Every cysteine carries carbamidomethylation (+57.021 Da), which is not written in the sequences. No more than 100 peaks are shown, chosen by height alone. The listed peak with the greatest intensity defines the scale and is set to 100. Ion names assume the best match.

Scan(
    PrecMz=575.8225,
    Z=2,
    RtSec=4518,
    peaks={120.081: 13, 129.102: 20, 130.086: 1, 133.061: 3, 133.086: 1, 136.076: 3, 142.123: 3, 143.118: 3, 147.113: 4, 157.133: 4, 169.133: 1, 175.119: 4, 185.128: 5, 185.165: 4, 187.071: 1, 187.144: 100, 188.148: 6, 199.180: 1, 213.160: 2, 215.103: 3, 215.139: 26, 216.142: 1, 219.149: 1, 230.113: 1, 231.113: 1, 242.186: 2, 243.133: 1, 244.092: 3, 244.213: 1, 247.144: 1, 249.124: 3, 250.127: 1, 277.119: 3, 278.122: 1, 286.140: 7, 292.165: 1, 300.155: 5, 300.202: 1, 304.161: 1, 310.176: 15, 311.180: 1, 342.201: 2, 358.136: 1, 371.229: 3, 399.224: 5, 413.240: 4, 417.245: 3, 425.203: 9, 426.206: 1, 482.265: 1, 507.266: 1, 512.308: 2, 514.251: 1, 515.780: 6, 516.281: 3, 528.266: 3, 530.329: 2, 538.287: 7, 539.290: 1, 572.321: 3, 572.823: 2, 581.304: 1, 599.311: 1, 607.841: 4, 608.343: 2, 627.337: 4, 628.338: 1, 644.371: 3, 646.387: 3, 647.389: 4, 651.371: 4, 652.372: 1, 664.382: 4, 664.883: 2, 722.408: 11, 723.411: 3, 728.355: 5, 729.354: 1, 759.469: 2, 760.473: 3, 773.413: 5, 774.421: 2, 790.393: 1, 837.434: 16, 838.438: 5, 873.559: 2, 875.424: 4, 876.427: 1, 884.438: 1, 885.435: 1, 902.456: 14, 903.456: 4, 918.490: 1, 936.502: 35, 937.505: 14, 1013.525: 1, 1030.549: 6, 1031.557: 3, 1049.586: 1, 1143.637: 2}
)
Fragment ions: 129.102: y1-H2O, 130.086: y1-NH3, 136.076: imm(Y), 147.113: y1, 157.133: internal-AL-CO, 185.128: internal-AL, 185.165: internal-IV-CO, 187.071: internal-DA, 187.144: a2, 188.148: a2 isotope, 213.160: internal-IV, 215.103: internal-VD, 215.139: b2, 216.142: b2 isotope, 286.140: internal-VDA, 292.165: y2-H2O, 300.155: internal-DAL, 310.176: y2, 311.180: y2 isotope, 342.201: internal-LLD, 399.224: internal-IVDA, 413.240: internal-DALL, 425.203: y3, 426.206: y3 isotope, 482.265: b5-H2O, 538.287: y4, 539.290: y4 isotope, 651.371: y5, 652.372: y5 isotope, 722.408: y6, 723.411: y6 isotope, 837.434: y7, 838.438: y7 isotope, 918.490: y8-H2O, 936.502: y8, 937.505: y8 isotope, 1049.586: y9
Top hit: TIVDALLDYK (prob. 99%)
Precursor mass error: +2.0 ppm | Bonds covered: 9 of 9 | Source protein: RING-type domain-containing protein (EHI_193090, C4M9B1) | Precursor neutral mass: 1149.630 Da

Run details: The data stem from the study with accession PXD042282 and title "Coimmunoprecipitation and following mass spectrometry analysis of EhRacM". The biological source of the sample is Entamoeba histolytica HM-1:IMSS. Conditions of this sample: strain: HM-1:IMSS; material: trophozoites; genotype: empty vector (pEhEx-HA mock); treatment: DSP crosslinking; medium: BIS medium; extract: anti-HA co-immunoprecipitation eluate. Proteolytic enzyme: trypsin. Instrument for these spectra: Orbitrap Fusion Lumos.